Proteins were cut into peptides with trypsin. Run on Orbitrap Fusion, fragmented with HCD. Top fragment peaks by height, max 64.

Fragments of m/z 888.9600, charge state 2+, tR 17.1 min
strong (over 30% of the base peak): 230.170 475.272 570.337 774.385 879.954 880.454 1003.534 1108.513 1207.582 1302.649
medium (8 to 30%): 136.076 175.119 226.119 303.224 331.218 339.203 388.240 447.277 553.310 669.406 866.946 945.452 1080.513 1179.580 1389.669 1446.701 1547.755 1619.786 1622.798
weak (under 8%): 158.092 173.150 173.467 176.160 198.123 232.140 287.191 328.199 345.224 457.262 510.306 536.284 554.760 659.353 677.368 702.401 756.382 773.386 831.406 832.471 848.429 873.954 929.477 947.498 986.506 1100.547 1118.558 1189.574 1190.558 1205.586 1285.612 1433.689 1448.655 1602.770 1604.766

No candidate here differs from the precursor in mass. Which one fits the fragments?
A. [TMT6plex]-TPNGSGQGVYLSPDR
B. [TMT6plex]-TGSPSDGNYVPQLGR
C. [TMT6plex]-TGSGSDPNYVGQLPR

[TMT6plex]-TGSPSDGNYVPQLGR, option B.

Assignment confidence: very strong, 99%
Fragment assignments:
136.076 → imm. Y
158.092 → y1-NH3
175.119 → y1
198.123 → PQ-CO internal
226.119 → PQ internal
230.170 → intact tag
232.140 → y2
303.224 → a1
328.199 → y3-NH3
331.218 → b1
339.203 → PQL internal
345.224 → y3
388.240 → b2
447.277 → a3
457.262 → b3-H2O
475.272 → b3
553.310 → y5-NH3
570.337 → y5
659.353 → b5
669.406 → y6
774.385 → b6
831.406 → b7
832.471 → y7
879.954 → p-H2O²⁺
880.454 → p-NH3²⁺
929.477 → y8-NH3
945.452 → b8
986.506 → y9-NH3
1003.534 → y9
1080.513 → a9
1100.547 → y10-H2O
1108.513 → b9
1118.558 → y10
1179.580 → a10
1189.574 → b10-H2O
1190.558 → b10-NH3
1205.586 → y11
1207.582 → b10
1285.612 → y12-NH3
1302.649 → y12
1389.669 → y13
1446.701 → y14